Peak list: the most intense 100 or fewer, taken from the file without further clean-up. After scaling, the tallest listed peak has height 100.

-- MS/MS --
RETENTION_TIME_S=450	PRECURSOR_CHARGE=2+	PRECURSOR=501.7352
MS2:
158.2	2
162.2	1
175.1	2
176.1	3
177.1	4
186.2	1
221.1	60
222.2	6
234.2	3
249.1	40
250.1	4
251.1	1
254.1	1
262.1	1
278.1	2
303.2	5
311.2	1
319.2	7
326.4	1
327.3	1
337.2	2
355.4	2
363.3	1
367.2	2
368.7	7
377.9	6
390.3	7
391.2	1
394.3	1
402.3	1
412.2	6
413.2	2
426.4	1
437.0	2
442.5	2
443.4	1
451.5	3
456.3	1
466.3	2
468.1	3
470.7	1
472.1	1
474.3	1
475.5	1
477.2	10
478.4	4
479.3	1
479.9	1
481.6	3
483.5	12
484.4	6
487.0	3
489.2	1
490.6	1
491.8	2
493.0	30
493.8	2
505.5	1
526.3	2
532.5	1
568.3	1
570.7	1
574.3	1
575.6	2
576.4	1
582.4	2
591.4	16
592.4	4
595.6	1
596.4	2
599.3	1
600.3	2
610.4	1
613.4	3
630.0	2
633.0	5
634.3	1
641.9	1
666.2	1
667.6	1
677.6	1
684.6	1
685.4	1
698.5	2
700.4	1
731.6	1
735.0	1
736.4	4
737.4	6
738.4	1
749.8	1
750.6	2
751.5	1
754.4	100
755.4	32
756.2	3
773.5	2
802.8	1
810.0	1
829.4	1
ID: TFYNSAGSR
Match probability: 99%
Elemental formula: C43H63N13O15 | Theoretical neutral mass: 1001.4567 Da | Error: -0.8 ppm | Bonds covered: 5 of 8 | Protein match: Uncharacterized protein (Tb10.6k15.3290, Q38AM5) | Observed mass: 1001.456 Da | Residues whose order the peaks leave open: T1-F2, G7-R9
Peak annotations: 221.1: a2, 249.1: b2, 319.2: y3, 377.9: y7^2, 390.3: y4, 391.2: y4 isotope, 412.2: b3, 413.2: b3 isotope, 477.2: y5, 493.0: p-18^2, 526.3: b4, 591.4: y6, 592.4: y6 isotope, 596.4: b5-17, 613.4: b5, 736.4: y7-18, 737.4: y7-17, 738.4: y7-17 isotope, 754.4: y7, 755.4: y7 isotope

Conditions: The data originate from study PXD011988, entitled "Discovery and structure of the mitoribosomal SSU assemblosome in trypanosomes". Biological source: Trypanosoma brucei brucei TREU927. Enzyme used for proteolysis: trypsin. The measurements were made on LTQ Orbitrap Elite. Fragments were measured at unit resolution, so match them within 0.5 m/z.